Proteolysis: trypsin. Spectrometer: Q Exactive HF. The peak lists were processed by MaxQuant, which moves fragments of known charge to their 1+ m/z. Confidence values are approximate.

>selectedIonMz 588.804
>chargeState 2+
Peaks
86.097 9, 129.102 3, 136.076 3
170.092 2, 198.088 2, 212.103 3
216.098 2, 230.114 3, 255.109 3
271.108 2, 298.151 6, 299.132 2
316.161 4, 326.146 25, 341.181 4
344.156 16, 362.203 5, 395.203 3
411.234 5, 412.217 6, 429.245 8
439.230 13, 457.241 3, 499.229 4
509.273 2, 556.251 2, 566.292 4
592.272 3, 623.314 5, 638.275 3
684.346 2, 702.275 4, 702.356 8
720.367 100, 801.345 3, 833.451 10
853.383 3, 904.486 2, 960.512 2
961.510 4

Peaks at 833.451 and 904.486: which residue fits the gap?
The gap equals 71.035 and corresponds to alanine (A), which has a residue mass of 71.037.

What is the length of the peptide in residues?
Residue count: 14.

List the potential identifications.
GGTGAIPGGFGTGK [99%]

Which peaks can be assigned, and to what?
86.097: imm. L/I; 129.102: y1-H2O; 198.088: b3-H2O; 212.103: internal PGG; 216.098: b3; 230.114: internal TGA; 255.109: b4-H2O; 316.161: a5; 326.146: b5-H2O; 344.156: b5; 362.203: y4; 429.245: a6; 439.230: b6-H2O; 457.241: b6; 509.273: y5; 566.292: y6; 623.314: y7; 702.356: y8-H2O; 720.367: y8; 833.451: y9; 904.486: y10; 961.510: y11

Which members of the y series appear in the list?
y4, y5, y6, y7, y8, y9, y10 and y11.